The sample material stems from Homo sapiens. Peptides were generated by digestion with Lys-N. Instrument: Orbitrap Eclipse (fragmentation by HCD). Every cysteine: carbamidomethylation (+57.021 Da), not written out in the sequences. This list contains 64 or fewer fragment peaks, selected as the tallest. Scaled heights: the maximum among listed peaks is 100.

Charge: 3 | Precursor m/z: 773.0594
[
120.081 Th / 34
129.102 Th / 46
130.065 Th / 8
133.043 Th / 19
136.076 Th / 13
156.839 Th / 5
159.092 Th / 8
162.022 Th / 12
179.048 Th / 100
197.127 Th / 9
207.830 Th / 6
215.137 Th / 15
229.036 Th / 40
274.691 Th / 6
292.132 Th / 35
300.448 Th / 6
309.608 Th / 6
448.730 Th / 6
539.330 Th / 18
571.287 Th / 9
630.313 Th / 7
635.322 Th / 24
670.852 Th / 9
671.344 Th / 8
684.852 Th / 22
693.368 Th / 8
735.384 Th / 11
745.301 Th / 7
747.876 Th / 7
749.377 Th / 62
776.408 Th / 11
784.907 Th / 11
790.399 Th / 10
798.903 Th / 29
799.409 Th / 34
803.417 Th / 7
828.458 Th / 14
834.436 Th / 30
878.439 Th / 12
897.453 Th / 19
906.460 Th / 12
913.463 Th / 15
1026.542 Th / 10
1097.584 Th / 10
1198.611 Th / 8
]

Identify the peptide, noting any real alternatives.
KAYWQVHLDQVEVASGLTLC
P(correct): 0.99

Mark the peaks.
133.04 -> C(cam) immonium | 136.08 -> Y immonium | 159.09 -> W immonium | 179.05 -> y1 | 197.13 -> int(LT-H2O) | 215.14 -> int(LT) | 292.13 -> y2 | 448.73 -> b7-NH3 2+ | 571.29 -> b9 2+ | 635.32 -> b10 2+ | 684.85 -> b11 2+ | 749.38 -> b12 2+ | 776.41 -> b6 | 790.40 -> b13-NH3 2+ | 798.90 -> b13 2+ | 799.41 -> b13 2+ isotope | 834.44 -> b14 2+ | 897.45 -> b16-H2O 2+ | 906.46 -> b16 2+ | 913.46 -> b7 | 1026.54 -> b8

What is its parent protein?
Cathepsin D (CTSD, P07339), residues 267 to 286.

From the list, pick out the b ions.
b6, b7, b8, b9, b10, b11, b12, b13, b14 and b16.

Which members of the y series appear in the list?
y1 and y2.